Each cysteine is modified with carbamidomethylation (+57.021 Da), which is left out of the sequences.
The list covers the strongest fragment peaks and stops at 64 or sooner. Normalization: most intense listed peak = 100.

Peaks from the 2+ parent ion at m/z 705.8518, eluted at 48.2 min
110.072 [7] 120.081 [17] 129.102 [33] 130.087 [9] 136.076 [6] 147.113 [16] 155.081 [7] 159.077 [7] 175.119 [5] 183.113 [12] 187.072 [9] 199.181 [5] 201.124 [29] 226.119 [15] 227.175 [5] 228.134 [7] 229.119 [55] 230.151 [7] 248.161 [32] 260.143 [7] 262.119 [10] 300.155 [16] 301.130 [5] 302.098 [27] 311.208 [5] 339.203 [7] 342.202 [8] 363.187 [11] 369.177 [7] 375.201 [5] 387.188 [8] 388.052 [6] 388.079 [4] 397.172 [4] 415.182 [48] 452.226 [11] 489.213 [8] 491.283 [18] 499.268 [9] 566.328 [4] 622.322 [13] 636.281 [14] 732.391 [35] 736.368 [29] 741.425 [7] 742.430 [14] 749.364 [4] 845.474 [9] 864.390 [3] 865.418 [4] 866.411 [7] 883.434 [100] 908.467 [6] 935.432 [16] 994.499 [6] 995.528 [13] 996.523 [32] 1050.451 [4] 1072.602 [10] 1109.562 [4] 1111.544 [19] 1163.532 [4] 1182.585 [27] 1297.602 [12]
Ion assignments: 120.081 (imm F) | 129.102 (y1-H2O) | 130.087 (y1-NH3) | 147.113 (y1) | 159.077 (DA-CO internal) | 187.072 (DA internal) | 201.124 (a2) | 229.119 (b2) | 230.151 (y2-H2O) | 248.161 (y2) | 260.143 (MK internal) | 262.119 (FN internal) | 300.155 (b3) | 302.098 (DAD internal) | 363.187 (y3) | 375.201 (IFN internal) | 387.188 (a4) | 397.172 (b4-H2O) | 415.182 (b4) | 489.213 (NMKD internal) | 491.283 (y4) | 622.322 (y5) | 736.368 (y6) | 865.418 (y7-H2O) | 866.411 (y7-NH3) | 883.434 (y7) | 996.523 (y8) | 1111.544 (y9) | 1163.532 (b10) | 1182.585 (y10) | 1297.602 (y11)
Sequence: LDADIFNMKDTK
Confidence in the match: confident
Alternative assignments: none close
Chemical formula: C61H99N15O21S
Theoretical neutral mass: 1409.6861 Da
Matched intensity: 69%
Bond coverage: 11 of 11
Protein: Flavodoxin (FUT82_06030, A0A0B7GVF8)
Order not shown by the fragments: none

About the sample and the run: Recorded for this sample: organism: Treponema phagedenis; material: cell pellet. Cleavage enzyme: trypsin. Instrument | Q Exactive.